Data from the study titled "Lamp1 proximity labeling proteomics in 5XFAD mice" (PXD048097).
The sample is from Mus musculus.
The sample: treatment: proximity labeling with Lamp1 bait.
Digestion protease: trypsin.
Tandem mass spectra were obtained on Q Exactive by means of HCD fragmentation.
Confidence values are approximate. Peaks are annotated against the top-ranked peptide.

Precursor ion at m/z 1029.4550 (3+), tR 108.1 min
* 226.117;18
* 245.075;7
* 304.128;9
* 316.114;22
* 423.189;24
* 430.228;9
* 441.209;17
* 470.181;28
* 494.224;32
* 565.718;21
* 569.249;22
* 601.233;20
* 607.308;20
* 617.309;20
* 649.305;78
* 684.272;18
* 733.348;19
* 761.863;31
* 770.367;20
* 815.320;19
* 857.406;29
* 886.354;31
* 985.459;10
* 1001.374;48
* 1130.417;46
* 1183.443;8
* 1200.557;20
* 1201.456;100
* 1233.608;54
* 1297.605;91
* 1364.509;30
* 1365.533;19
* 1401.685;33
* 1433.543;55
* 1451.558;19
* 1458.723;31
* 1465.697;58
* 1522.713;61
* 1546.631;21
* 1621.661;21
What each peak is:
y3 423.19
y4 494.22
y5 607.31
y6 770.37
y7 857.41
y8 985.46
y10 1200.56
y11 1297.61
y11++ 649.31
y13 1465.70
y13++ 733.35
y14 1522.71
y14++ 761.86
b4 470.18
b5 569.25
b6 684.27
b7 815.32
b8 886.35
b9 1001.37
b10 1130.42
b10++ 565.72
b11 1201.46
b11++ 601.23
b12 1364.51
b13 1451.56
b15 1621.66
y4-CH4SO 430.23
y11-CH4SO 1233.61
y11-CH4SO++ 617.31
y14-CH4SO 1458.72
b11-H2O 1183.44
b13-H2O 1433.54
b14-H2O 1546.63
int. GPA 226.12
int. DE 245.08
int. ADE 316.11
int. PSQQ 441.21
Ranking:
#1 NSMHVDMADEAYSIGPAPSQQSYLAM(+15.99)EK 0.99
Chemical formula: C130H200N34O47S3; Calculated mass: 3085.3467 Da; Precursor mass error: -1.2 ppm; Matched intensity: 95%; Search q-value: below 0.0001; Source protein: Methylcrotonoyl-CoA carboxylase subunit alpha, mitochondrial (Mccc1, Q99MR8); Species: Mus musculus